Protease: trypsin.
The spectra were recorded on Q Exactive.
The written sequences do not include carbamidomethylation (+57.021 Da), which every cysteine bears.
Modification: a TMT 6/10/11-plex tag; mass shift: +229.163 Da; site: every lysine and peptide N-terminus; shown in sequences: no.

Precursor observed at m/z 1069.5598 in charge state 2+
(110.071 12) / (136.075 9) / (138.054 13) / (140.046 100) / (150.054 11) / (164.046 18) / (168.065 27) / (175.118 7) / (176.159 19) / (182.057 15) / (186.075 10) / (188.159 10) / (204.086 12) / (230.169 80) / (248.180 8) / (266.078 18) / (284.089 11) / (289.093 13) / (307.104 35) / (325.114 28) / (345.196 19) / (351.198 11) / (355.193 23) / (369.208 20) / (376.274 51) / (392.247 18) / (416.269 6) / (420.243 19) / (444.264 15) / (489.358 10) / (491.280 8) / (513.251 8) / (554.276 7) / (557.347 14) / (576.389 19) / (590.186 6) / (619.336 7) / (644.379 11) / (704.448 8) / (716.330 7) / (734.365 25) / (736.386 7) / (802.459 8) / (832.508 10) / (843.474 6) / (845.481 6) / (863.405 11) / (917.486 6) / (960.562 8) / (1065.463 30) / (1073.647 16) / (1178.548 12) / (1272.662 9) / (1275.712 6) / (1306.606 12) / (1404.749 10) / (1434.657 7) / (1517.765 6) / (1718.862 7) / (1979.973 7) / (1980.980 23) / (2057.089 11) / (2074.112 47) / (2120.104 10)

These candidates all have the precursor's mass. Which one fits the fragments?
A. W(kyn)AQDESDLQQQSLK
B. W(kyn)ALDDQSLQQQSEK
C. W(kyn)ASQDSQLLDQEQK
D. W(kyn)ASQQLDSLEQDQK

A
Matches (b and y ions) = 19 for A, 4 for B, 4 for C and 4 for D.

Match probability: 0.90
Fragment annotation:
- 230.169: intact tag
- 376.274: y1
- 1065.463: b7
- 734.365: b4
- 420.243: b1
- 576.389: y3
- 392.247: a1
- 1073.647: y7
- 1178.548: b8
- 1306.606: b9
- 863.405: b5
- 832.508: y5
- 1404.749: y10
- 489.358: y2
- 491.280: b2
- 704.448: y4
- 960.562: y6
- 619.336: b3
- 1718.862: y13
- 1434.657: b10
- 1275.712: y9